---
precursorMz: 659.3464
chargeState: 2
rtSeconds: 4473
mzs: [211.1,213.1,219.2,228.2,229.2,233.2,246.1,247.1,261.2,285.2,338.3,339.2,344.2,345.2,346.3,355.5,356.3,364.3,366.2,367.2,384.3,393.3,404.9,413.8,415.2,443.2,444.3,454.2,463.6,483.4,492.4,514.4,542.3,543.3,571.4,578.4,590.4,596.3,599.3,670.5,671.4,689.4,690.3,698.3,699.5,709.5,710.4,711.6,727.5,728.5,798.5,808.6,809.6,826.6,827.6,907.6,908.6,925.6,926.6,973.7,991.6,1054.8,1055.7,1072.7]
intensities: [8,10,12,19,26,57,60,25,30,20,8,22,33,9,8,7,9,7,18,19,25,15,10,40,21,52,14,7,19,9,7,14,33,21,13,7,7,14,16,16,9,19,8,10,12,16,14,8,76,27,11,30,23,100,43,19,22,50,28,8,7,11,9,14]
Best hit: QVGVPDMVVFLN, high
PTMs: none
Elemental formula: C60H96N14O17S
Monoisotopic mass: 1316.6799 Da
Mass error: -1.2 ppm
Intensity explained: 52%
Cleavages seen: 8 of 11
Observed mass: 1316.678 Da
Marked peaks: 211.1 -> b2-NH3 | 228.2 -> b2 | 229.2 -> y2-NH3 | 246.1 -> y2 | 285.2 -> b3 | 356.3 -> a4 | 366.2 -> b4-H2O | 367.2 -> b4-NH3 | 384.3 -> b4 | 393.3 -> y3 | 492.4 -> y4 | 578.4 -> b6-H2O | 596.3 -> b6 | 709.5 -> b7-H2O | 727.5 -> b7 | 728.5 -> b7 iso1 | 808.6 -> b8-H2O | 826.6 -> b8 | 827.6 -> b8 iso1 | 907.6 -> b9-H2O | 908.6 -> b9-NH3 | 925.6 -> b9 | 926.6 -> b9 iso1 | 1054.8 -> b10-H2O | 1055.7 -> b10-H2O iso1 | 1072.7 -> b10

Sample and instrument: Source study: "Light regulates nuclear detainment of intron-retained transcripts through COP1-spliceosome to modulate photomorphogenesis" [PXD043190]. Organism of origin: Arabidopsis thaliana. Recorded for this sample: genotype: DCS4 overexpression (Flag tag); treatment: immunoprecipitation bait DCS4 (Flag tag). The enzyme used for digestion was trypsin. Acquisition: HCD on Orbitrap Fusion. Fragments were measured at unit resolution, so match them within 0.5 m/z.